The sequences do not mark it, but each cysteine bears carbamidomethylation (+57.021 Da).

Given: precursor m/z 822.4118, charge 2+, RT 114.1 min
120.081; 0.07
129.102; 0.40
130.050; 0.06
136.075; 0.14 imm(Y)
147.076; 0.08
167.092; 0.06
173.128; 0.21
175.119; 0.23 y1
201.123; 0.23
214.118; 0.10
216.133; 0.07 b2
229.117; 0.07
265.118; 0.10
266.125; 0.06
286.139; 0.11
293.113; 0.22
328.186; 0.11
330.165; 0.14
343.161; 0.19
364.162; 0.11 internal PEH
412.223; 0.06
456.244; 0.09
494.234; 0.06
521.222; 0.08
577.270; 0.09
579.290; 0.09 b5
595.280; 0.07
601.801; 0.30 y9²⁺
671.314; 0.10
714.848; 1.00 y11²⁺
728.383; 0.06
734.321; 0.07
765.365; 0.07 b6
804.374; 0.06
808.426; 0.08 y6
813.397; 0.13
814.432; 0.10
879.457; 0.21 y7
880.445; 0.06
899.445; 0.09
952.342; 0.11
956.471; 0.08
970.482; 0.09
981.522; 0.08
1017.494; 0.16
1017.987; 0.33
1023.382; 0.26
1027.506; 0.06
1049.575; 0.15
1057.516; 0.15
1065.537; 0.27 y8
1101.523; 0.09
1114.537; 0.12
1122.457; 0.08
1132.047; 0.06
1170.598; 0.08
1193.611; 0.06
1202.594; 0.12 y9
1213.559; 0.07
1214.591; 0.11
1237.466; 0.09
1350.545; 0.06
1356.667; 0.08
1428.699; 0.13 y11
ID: SKPEHWAEIYVER
Estimated confidence: 99%
Also possible: none
Elemental formula: C75H110N20O22
Bonds covered: 6 of 12

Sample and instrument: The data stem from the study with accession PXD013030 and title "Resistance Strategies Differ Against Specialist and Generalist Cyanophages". The sample: organism: Synechococcus; treatment: cyanophage infection. Digestion enzyme: trypsin. Setup: Q Exactive, HCD.